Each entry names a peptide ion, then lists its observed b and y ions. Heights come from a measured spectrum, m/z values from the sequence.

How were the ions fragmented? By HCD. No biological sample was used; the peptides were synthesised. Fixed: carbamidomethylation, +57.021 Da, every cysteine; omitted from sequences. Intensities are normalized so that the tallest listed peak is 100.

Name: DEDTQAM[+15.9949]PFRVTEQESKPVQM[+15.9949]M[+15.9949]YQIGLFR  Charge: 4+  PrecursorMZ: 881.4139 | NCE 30
```text
  175.1190/27 "y1"
  245.0768/100 "b2"
  322.1874/14 "y2"
  360.1038/58 "b3"
  461.1514/45 "b4"
  492.2929/38 "y4"
  589.2100/16 "b5"
  605.3770/27 "y5"
  660.2471/34 "b6"
  733.4355/24 "y6"
  757.8784/48 "y12^2+"
  865.4418/24 "y14^2+"
  896.4988/25 "y7"
  906.1244/85 "y22^3+"
  955.1362/36 "y23^3+"
  978.8152/51 "y24^3+"
  1021.5014/38 "y25^3+"
  1514.7494/19 "y12"
```

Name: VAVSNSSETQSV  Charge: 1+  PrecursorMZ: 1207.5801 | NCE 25
```text
  171.1128/4 "b2"
  270.1812/8 "b3"
  333.1768/11 "y3"
  357.2133/7 "b4"
  434.2245/17 "y4"
  471.2562/15 "b5"
  558.2882/34 "b6"
  563.2672/6 "y5"
  645.3203/20 "b7"
  650.2991/16 "y6"
  737.3312/25 "y7"
  774.3629/77 "b8"
  851.3741/21 "y8"
  875.4105/62 "b9"
  938.4061/45 "y9"
  1003.4691/100 "b10"
  1037.4746/26 "y10"
  1090.5011/69 "b11"
  1108.5117/4 "y11"
```

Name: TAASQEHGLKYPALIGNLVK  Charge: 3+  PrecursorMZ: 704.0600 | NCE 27
```text
  147.1128/27 "y1"
  173.0921/72 "b2"
  244.1292/21 "b3"
  246.1812/8 "y2"
  462.7975/94 "y9^2+"
  512.2645/15 "b10^2+"
  530.3297/26 "y5"
  544.3292/26 "y10^2+"
  593.7962/71 "b11^2+"
  608.3766/7 "y11^2+"
  642.3226/17 "b12^2+"
  643.4138/30 "y6"
  693.4294/11 "y13^2+"
  734.3832/19 "b14^2+"
  756.4978/27 "y7"
  761.9589/13 "y14^2+"
  790.9252/12 "b15^2+"
  826.4802/10 "y15^2+"
  827.5349/25 "y8"
  876.4574/19 "b17^2+"
  890.5094/14 "y16^2+"
  895.4268/21 "b9"
  924.5877/80 "y9"
  932.9995/16 "b18^2+"
  934.0255/47 "y17^2+"
  969.5440/100 "y18^2+"
  982.5336/10 "b19^2+"
  1023.5218/26 "b10"
  1087.6510/17 "y10"
  1186.5851/12 "b11"
```